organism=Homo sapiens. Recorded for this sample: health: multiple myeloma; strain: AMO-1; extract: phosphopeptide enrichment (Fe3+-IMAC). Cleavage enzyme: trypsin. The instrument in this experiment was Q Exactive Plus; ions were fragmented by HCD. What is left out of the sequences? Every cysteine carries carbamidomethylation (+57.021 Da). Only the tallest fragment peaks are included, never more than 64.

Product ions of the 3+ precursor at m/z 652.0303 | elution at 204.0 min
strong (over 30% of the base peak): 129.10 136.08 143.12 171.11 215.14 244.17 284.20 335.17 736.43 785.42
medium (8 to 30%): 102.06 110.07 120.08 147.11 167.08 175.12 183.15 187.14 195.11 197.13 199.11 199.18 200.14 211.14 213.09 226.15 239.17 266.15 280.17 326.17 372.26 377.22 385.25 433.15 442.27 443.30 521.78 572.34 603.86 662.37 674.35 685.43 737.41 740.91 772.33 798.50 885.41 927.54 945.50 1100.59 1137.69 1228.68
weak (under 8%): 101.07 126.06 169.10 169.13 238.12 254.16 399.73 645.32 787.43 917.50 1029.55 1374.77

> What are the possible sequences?
GLLTPPAS(+79.97)PLELLEAKPK 0.99

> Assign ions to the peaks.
[(102.06, "E immonium"), (129.10, "y1-H2O"), (143.12, "a2"), (147.11, "y1"), (169.10, "internal PA"), (171.11, "b2"), (183.15, "internal PL-CO"), (187.14, "internal LT-CO"), (195.11, "internal PP"), (197.13, "internal LT-H2O"), (199.11, "internal TP"), (200.14, "internal AK"), (211.14, "internal PL"), (215.14, "internal LT"), (226.15, "y2-H2O"), (244.17, "y2"), (266.15, "internal PPA"), (284.20, "b3"), (372.26, "y3"), (385.25, "b4"), (433.15, "internal PPAS(+79.97)"), (443.30, "y4"), (572.34, "y5"), (603.86, "y11-H3PO4^2+"), (685.43, "y6"), (736.43, "y14-H3PO4^2+"), (785.42, "y14^2+"), (798.50, "y7"), (927.54, "y8"), (1137.69, "y10")]

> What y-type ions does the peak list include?
y1, y2, y3, y4, y5, y6, y7, y8, y10 and y14.

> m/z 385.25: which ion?
m/z 385.25 is labelled b4, which refers to the first 4 residues (GLLT), charge 1+.